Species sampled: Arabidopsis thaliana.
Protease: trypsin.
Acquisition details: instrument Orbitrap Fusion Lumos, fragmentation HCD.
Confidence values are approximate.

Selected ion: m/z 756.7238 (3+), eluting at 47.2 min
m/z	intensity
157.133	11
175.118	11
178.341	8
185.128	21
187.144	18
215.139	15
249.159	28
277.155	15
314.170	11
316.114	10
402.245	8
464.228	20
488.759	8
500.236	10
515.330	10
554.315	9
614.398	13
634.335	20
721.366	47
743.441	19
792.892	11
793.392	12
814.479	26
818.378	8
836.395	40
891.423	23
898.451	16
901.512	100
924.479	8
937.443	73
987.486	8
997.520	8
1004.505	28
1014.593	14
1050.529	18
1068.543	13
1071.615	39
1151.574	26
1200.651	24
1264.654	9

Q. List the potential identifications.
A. IYADKENGIITLTDSGIGMTR 0.99

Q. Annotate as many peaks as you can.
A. 175.118 (y1+), 187.144 (int IT-CO), 215.139 (int IT), 249.159 (a2+), 277.155 (b2+), 464.228 (y4+), 634.335 (y6+), 721.366 (y7+), 818.378 (y8-H2O+), 836.395 (y8+), 891.423 (b8+), 937.443 (y9+), 987.486 (b9-NH3+), 1004.505 (b9+), 1050.529 (y10+), 1151.574 (y11+), 1264.654 (y12+)
Further peaks fit a co-eluting peptide: LAEEGISAEVINLR/2 at m/z 757.42, with 185.128 (b2+), 314.170 (b3+), 402.245 (y3+), 500.236 (b5+), 515.330 (y4+), 614.398 (y5+), 743.441 (y6+), 814.479 (y7+), 901.512 (y8+), 1014.593 (y9+), 1071.615 (y10+), 1200.651 (y11+)